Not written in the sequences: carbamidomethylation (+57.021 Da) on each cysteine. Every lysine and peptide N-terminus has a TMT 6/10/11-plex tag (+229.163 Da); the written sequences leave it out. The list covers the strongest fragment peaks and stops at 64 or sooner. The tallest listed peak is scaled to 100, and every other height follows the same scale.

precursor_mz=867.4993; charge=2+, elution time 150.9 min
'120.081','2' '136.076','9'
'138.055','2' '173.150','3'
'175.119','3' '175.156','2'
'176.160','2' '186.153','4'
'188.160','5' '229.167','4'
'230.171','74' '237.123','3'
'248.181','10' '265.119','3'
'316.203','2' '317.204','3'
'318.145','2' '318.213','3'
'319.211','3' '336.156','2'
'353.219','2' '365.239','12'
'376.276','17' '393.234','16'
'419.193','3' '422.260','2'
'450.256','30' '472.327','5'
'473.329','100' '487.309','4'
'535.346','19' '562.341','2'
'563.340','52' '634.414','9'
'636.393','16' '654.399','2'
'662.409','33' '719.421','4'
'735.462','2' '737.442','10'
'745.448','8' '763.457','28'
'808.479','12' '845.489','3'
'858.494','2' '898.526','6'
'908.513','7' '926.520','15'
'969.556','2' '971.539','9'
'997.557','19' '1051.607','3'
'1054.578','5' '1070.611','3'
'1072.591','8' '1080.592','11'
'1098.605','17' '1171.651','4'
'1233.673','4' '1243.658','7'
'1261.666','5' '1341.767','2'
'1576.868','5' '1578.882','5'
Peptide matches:
#1 YGLVTYATYPK [99%]
Modifications: only the fixed ones | Calculated monoisotopic mass: 1732.9806 Da | Mass error: +2.0 ppm | Cleavages seen: 10 of 10 | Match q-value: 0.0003 | Protein: Complement factor B (CFB, P00751) | Organism: Homo sapiens | Measured neutral mass: 1732.984 Da
Peak labels:
Y immonium 136.076
intact tag 230.171
int TY-CO 237.123
int TY 265.119
int TYA-H2O 318.145
int TYA 336.156
a1 365.239
y1 376.276
b1 393.234
a2 422.260
b2 450.256
y2 473.329
a3 535.346
b3 563.340
a4 634.414
y3 636.393
b4 662.409
a5 735.462
y4 737.442
b5-H2O 745.448
b5 763.457
y5 808.479
prec-H2O^2+ 858.494
a6 898.526
b6-H2O 908.513
b6 926.520
a7 969.556
y6 971.539
b7 997.557
y7-H2O 1054.578
a8 1070.611
y7 1072.591
b8-H2O 1080.592
b8 1098.605
y8 1171.651
a9 1233.673
b9-H2O 1243.658
b9 1261.666
y10 1341.767

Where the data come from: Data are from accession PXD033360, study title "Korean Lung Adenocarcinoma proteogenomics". The biological material was derived from Homo sapiens. Conditions of this sample: material: lung tissue; clinical group: never-smoker lung adenocarcinoma without EGFR or ALK alteration; extract: tryptic peptides, high-pH reversed-phase fraction, global proteome; fraction: 23. Cleaved with trypsin. Fragmentation was carried out by HCD, with Q Exactive as the instrument.